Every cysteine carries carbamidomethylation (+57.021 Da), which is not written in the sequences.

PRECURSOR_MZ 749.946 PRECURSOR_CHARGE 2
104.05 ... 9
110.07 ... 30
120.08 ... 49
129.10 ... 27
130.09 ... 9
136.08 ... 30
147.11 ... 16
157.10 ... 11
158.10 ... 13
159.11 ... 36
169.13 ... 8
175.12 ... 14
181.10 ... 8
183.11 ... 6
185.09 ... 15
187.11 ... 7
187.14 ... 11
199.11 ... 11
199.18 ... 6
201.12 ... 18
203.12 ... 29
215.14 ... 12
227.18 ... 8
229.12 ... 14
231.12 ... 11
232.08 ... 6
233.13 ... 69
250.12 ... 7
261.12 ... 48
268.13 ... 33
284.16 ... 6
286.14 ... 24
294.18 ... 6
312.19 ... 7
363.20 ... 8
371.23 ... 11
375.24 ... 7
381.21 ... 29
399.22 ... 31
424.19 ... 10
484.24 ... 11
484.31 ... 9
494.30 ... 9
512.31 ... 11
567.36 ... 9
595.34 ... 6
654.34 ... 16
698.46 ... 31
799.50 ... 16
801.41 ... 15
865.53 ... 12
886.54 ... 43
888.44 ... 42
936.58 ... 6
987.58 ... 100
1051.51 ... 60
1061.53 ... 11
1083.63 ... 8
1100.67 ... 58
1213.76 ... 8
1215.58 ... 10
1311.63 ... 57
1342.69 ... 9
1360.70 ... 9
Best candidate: SPTLLTSTPLILSR (confidence 99%)
Modified residues: none
Molecular formula: C67H119N17O21
Share of listed intensity explained: 38%
Observed mass: 1497.877 Da
Order taken from the database: S1-P2, P9-I11, L12-S13
Matched peaks:
- a2, 157.10
- y1, 175.12
- b2, 185.09
- b3-H2O, 268.13
- b3, 286.14
- int(PTL-H2O), 294.18
- int(PTL), 312.19
- a4, 371.23
- y3, 375.24
- b4-H2O, 381.21
- b4, 399.22
- a5, 484.31
- y9 2+, 494.30
- b5, 512.31
- b6-H2O, 595.34
- y6, 698.46
- y7, 799.50
- y8, 886.54
- y9, 987.58
- y10-NH3, 1083.63
- y10, 1100.67
- y11, 1213.76

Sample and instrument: The material is from Nematostella vectensis. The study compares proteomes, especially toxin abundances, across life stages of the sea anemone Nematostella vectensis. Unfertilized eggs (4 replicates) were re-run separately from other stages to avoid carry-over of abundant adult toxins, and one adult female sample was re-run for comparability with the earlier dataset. Protease for the digest: trypsin. Data acquired on Q Exactive. Where isotope peaks gave a fragment's charge, it was converted to its singly charged m/z.